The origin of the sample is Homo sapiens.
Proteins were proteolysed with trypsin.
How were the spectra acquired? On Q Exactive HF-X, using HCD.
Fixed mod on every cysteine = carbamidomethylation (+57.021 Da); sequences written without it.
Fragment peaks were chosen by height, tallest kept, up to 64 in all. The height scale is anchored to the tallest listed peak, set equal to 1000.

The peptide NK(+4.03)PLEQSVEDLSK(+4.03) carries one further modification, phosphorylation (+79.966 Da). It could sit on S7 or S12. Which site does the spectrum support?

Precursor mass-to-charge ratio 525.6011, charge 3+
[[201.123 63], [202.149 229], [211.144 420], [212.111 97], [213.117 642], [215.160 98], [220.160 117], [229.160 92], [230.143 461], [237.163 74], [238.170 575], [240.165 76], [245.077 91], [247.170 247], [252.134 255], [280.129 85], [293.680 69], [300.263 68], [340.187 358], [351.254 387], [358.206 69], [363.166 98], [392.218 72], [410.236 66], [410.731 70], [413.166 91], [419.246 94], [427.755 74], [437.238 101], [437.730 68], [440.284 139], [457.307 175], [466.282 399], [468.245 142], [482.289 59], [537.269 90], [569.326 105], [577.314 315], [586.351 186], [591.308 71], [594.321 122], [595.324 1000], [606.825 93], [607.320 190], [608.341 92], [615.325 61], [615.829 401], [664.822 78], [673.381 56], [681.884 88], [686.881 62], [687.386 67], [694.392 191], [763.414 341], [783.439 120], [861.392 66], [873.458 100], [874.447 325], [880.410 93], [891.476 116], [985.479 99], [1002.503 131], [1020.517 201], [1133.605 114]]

The answer is S7, corresponding to NK(+4.03)PLEQS(+79.97)VEDLSK(+4.03). The ions y2 at 238.170, y4 at 466.282 and y5 at 595.324 fit S7 and not S12.

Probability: 0.99
Assigned peaks: {"y2": 238.170, "y3": 351.254, "y4": 466.282, "y5": 595.324, "y6": 694.392, "y7": 861.392, "y11 2+": 664.822, "b2": 247.170, "b4": 457.307, "b4 2+": 229.160, "b5": 586.351, "b5 2+": 293.680, "y2-H2O": 220.160, "y5-H2O": 577.314, "y7-H3PO4": 763.414, "y8-H3PO4": 891.476, "y9-H3PO4": 1020.517, "y10-H3PO4": 1133.605, "y11-H3PO4 2+": 615.829, "y12-H3PO4 2+": 681.884, "b2-NH3": 230.143, "b4-NH3": 440.284, "b5-NH3": 569.326, "b7-H3PO4": 783.439, "b7-H3PO4 2+": 392.218, "internal-LS": 201.123, "internal-PL": 211.144, "internal-ED": 245.077, "internal-PLE": 340.187, "internal-PLEQ": 468.245}